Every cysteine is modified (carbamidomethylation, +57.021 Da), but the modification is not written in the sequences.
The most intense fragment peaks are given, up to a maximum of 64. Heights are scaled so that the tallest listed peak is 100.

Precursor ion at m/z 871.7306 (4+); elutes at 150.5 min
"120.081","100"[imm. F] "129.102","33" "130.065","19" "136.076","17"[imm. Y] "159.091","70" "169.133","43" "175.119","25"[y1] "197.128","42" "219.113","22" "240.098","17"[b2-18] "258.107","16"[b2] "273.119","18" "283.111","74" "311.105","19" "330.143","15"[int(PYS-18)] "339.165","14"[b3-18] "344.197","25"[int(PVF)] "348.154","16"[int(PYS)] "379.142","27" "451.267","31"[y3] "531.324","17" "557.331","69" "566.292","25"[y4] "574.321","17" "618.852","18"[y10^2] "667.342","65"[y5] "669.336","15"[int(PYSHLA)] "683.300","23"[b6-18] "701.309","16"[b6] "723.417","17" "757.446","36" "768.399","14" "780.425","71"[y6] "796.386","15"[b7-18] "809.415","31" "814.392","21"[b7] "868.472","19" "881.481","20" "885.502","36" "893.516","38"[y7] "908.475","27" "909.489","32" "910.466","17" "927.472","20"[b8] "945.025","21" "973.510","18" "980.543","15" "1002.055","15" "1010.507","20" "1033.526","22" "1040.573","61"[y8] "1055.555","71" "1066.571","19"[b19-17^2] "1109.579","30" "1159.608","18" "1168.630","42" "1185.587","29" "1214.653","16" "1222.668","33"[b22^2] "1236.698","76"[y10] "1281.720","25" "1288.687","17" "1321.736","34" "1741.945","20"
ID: EQVTNEIIPMLPYSHLAVLVPVFLLTDYLR
Est. probability: 90%
PTMs: none
Molecular formula: C164H259N37O44S
Calculated mass: 3482.8887 Da
Cleavages seen: 12 of 29
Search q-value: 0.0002
Probable co-eluting peptide: LAIWEATLDKFIESIQSIPEALK [z=3] - y5 at 557.331; y7 at 757.446; y8 at 885.502; b11 at 1288.687

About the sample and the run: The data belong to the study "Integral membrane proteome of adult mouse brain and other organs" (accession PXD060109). The biological material was derived from Mus musculus. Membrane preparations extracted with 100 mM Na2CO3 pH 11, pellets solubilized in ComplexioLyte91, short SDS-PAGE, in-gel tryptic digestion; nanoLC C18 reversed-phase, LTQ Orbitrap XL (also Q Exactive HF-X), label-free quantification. Sample conditions: genotype: wild type; material: kidney; extract: integral membrane fraction (carbonate-extracted); time: adult. For digestion, trypsin was used.